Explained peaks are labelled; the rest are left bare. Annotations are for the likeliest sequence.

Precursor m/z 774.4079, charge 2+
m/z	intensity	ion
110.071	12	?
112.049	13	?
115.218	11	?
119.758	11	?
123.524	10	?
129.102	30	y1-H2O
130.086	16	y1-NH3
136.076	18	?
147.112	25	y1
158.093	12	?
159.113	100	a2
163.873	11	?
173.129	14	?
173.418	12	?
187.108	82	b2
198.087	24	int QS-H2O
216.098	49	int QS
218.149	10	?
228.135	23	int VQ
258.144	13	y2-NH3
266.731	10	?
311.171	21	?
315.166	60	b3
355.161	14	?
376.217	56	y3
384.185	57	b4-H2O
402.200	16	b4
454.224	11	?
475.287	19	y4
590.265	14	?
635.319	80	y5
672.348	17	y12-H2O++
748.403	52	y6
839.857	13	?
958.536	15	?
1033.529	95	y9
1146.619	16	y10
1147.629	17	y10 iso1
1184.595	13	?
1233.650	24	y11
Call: SVQSLGEVIC(cam)VTQK
How sure: 99%
PTMs: carbamidomethylation on C10
Calculated monoisotopic mass: 1546.8025 Da
Precursor neutral mass: 1546.801 Da

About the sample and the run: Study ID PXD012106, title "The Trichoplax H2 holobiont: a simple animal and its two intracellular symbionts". Organism: Trichoplax sp. H2. Sample details: material: whole animals. Digestion was done with trypsin. Tandem mass spectra were obtained on Q Exactive by means of HCD fragmentation.